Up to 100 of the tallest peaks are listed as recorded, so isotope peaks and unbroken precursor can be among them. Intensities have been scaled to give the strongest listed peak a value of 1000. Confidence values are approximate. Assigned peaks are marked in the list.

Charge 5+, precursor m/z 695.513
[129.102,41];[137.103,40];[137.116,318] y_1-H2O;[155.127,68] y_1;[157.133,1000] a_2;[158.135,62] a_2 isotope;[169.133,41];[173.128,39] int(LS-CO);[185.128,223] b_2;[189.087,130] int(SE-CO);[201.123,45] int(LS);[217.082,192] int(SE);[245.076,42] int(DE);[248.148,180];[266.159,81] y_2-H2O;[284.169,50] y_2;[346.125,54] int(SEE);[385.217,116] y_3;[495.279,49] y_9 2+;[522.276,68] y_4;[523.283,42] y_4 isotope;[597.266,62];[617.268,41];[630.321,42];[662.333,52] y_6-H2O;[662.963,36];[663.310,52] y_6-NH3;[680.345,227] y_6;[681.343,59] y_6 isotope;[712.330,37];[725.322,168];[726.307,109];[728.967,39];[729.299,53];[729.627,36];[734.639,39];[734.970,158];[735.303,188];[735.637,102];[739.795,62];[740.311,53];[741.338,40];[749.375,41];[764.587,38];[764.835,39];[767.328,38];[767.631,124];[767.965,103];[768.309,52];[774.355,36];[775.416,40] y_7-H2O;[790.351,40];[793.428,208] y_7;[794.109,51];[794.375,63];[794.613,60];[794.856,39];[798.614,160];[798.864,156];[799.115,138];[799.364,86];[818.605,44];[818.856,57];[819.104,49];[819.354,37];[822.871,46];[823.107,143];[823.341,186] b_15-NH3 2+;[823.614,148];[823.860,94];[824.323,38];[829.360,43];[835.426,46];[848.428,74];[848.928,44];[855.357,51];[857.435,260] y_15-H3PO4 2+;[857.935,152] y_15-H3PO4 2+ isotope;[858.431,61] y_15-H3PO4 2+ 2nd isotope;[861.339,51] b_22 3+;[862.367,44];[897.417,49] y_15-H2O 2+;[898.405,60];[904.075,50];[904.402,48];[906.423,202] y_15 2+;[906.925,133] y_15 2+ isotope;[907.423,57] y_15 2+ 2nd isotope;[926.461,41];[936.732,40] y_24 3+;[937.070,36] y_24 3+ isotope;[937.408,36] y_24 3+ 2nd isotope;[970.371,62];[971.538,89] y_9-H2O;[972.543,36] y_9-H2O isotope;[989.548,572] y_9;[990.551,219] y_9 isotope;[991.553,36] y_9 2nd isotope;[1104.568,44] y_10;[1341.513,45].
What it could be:
1) ALSEEK(+8.01)DEEDGENAHPYR(+10.01)NS(+79.97)DPVIGTHTEK(+8.01), 98%
Mods: a heavy SILAC label on K6, a heavy SILAC label on R18, phosphorylation on S20 and a heavy SILAC label on K30; Calculated mass: 3472.5266 Da; Matched intensity: 57%; Bond coverage: 12 of 29; Source protein: SAM domain-containing protein SAMSN-1 (SAMSN1, Q9NSI8); Position in protein: 88-117; Species: Homo sapiens; Order not shown by the fragments: A1-L2, S3-K6, D7-H15, P16-S20, G25-T26

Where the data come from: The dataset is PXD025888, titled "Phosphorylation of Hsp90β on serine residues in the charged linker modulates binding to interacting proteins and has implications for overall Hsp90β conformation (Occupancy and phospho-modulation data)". Taxonomy: Homo sapiens. Note that the instrument was Orbitrap Fusion.